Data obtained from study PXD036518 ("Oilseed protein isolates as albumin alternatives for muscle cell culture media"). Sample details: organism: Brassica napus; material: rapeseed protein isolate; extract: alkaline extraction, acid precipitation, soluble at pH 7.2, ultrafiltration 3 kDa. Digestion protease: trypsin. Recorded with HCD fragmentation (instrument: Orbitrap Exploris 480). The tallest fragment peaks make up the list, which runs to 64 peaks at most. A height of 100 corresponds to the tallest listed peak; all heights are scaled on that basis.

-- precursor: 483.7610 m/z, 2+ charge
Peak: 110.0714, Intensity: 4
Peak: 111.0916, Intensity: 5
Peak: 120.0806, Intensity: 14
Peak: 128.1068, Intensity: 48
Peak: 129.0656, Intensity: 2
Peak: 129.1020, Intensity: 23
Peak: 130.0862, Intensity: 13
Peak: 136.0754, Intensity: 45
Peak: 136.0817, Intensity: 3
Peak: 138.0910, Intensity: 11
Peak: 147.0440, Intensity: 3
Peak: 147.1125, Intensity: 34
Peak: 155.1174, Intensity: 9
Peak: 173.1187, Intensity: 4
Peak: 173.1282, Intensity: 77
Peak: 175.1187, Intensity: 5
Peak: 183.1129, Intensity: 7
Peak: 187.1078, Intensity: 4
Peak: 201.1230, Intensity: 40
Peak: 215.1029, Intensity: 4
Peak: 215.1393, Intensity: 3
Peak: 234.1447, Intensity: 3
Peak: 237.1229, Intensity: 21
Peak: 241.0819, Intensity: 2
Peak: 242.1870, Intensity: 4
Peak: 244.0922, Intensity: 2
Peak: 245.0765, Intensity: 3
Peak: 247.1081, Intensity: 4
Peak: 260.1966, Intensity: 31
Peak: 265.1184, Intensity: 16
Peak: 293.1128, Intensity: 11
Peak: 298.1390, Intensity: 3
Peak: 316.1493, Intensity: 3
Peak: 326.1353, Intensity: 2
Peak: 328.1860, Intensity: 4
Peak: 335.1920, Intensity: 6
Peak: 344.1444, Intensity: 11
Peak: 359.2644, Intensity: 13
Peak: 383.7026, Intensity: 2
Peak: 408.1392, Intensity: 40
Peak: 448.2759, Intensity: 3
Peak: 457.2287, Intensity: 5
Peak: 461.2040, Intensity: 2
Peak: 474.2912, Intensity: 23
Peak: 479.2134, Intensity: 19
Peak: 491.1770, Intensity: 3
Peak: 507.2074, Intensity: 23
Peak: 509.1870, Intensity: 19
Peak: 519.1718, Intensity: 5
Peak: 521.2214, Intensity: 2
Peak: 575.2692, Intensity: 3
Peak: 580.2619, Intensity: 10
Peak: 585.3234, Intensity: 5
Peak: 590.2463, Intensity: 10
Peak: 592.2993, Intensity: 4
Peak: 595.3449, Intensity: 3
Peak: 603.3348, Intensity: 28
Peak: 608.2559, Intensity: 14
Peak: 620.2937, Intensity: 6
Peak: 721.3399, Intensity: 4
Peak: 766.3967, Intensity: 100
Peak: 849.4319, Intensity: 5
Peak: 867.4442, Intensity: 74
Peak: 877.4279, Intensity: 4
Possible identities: {"VTYEDVIK": "very strong, 99%"}
PTMs: none; Calculated mass: 965.5070 Da; Explained intensity: 79%; Backbone bonds with an ion: 7 of 7; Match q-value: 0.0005; Termini: one end was not made by the enzyme
Ions assigned:
Peak: 110.0714, Intensity: 4 ?
Peak: 111.0916, Intensity: 5 ?
Peak: 120.0806, Intensity: 14 ?
Peak: 128.1068, Intensity: 48 ?
Peak: 129.0656, Intensity: 2 ?
Peak: 129.1020, Intensity: 23 y1-H2O
Peak: 130.0862, Intensity: 13 y1-NH3
Peak: 136.0754, Intensity: 45 immonium Y
Peak: 136.0817, Intensity: 3 ?
Peak: 138.0910, Intensity: 11 ?
Peak: 147.0440, Intensity: 3 ?
Peak: 147.1125, Intensity: 34 y1
Peak: 155.1174, Intensity: 9 ?
Peak: 173.1187, Intensity: 4 ?
Peak: 173.1282, Intensity: 77 a2
Peak: 175.1187, Intensity: 5 ?
Peak: 183.1129, Intensity: 7 b2-H2O
Peak: 187.1078, Intensity: 4 int DV-CO
Peak: 201.1230, Intensity: 40 b2
Peak: 215.1029, Intensity: 4 int DV
Peak: 215.1393, Intensity: 3 ?
Peak: 234.1447, Intensity: 3 ?
Peak: 237.1229, Intensity: 21 int TY-CO
Peak: 241.0819, Intensity: 2 ?
Peak: 242.1870, Intensity: 4 y2-H2O
Peak: 244.0922, Intensity: 2 ?
Peak: 245.0765, Intensity: 3 int ED
Peak: 247.1081, Intensity: 4 int TY-H2O
Peak: 260.1966, Intensity: 31 y2
Peak: 265.1184, Intensity: 16 int TY
Peak: 293.1128, Intensity: 11 int YE
Peak: 298.1390, Intensity: 3 ?
Peak: 316.1493, Intensity: 3 ?
Peak: 326.1353, Intensity: 2 int EDV-H2O
Peak: 328.1860, Intensity: 4 int DVI
Peak: 335.1920, Intensity: 6 ?
Peak: 344.1444, Intensity: 11 int EDV
Peak: 359.2644, Intensity: 13 y3
Peak: 383.7026, Intensity: 2 y6++
Peak: 408.1392, Intensity: 40 int YED
Peak: 448.2759, Intensity: 3 ?
Peak: 457.2287, Intensity: 5 int EDVI
Peak: 461.2040, Intensity: 2 ?
Peak: 474.2912, Intensity: 23 y4
Peak: 479.2134, Intensity: 19 ?
Peak: 491.1770, Intensity: 3 ?
Peak: 507.2074, Intensity: 23 int YEDV
Peak: 509.1870, Intensity: 19 int TYED
Peak: 519.1718, Intensity: 5 ?
Peak: 521.2214, Intensity: 2 ?
Peak: 575.2692, Intensity: 3 ?
Peak: 580.2619, Intensity: 10 a5
Peak: 585.3234, Intensity: 5 y5-H2O
Peak: 590.2463, Intensity: 10 b5-H2O
Peak: 592.2993, Intensity: 4 ?
Peak: 595.3449, Intensity: 3 ?
Peak: 603.3348, Intensity: 28 y5
Peak: 608.2559, Intensity: 14 b5
Peak: 620.2937, Intensity: 6 ?
Peak: 721.3399, Intensity: 4 ?
Peak: 766.3967, Intensity: 100 y6
Peak: 849.4319, Intensity: 5 y7-H2O
Peak: 867.4442, Intensity: 74 y7
Peak: 877.4279, Intensity: 4 ?